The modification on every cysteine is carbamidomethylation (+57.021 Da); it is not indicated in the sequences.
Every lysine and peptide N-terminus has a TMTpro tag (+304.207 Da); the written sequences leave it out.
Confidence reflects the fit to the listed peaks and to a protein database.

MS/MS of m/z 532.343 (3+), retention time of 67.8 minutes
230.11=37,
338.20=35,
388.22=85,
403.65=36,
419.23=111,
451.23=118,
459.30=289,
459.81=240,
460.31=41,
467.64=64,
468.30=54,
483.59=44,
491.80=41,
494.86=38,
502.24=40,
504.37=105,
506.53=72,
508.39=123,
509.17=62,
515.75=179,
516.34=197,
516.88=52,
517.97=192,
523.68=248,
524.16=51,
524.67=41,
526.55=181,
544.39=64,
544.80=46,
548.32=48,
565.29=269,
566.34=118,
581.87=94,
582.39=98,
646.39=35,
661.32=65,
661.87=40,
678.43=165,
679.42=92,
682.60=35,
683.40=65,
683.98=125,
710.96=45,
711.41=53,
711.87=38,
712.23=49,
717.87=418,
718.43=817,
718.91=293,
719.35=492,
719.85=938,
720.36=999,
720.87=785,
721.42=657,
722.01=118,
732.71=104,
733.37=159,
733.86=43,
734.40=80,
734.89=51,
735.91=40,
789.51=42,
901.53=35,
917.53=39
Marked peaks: [(451.23, "y1"), (508.39, "y2"), (565.29, "y3"), (678.43, "y4"), (917.53, "b5"), (459.30, "b5++"), (515.75, "b6++"), (544.39, "b7++"), (548.32, "y3-NH3"), (526.55, "p-H2O+++"), (566.34, "y3 iso1"), (679.42, "y4 iso1")]
Rank 1: RLTLELGGK
Est. probability: 90%
Also possible: -
Modifications: only the fixed ones
Intensity explained: 16%
Cleavages seen: 4 of 8
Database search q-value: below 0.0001

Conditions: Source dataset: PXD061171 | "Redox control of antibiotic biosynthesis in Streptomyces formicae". The sample was obtained from Streptomyces formicae. Proteins were cut into peptides with trypsin. Setup: Orbitrap Eclipse, CID. Expect fragment mass errors of up to 0.5 m/z.